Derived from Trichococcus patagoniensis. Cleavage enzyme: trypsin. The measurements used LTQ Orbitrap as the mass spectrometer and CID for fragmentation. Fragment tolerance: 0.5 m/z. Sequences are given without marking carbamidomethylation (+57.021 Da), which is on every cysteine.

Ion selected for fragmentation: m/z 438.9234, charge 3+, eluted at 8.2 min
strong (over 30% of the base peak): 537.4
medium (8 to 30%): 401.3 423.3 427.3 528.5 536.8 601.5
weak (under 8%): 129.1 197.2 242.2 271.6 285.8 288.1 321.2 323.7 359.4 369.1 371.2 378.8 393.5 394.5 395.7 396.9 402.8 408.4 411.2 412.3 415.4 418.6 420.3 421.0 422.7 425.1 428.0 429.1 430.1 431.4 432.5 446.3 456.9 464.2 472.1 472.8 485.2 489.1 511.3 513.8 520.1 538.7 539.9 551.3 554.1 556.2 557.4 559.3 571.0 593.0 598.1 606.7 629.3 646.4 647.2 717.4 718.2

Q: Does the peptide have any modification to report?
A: No.

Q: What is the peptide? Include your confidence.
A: LKENIASQQKR, probability 99%

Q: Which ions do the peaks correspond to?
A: 242.2 [b2], 323.7 [y5^2], 359.4 [y6^2], 401.3 [y10^3], 431.4 [y3], 472.8 [y8^2], 485.2 [b4], 528.5 [y9-H2O^2], 537.4 [y9^2], 601.5 [y10^2], 646.4 [y5], 647.2 [y5 iso1], 717.4 [y6], 718.2 [y6 iso1]

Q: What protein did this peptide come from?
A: DEAD-box ATP-dependent RNA helicase CshB (cshB, A0A2T5ILC8), residues 417 to 427.

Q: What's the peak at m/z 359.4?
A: The peak at m/z 359.4 is assigned to y6^2, which represents the last 6 residues (ASQQKR), charge 2+.

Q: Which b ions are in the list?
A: b2 and b4.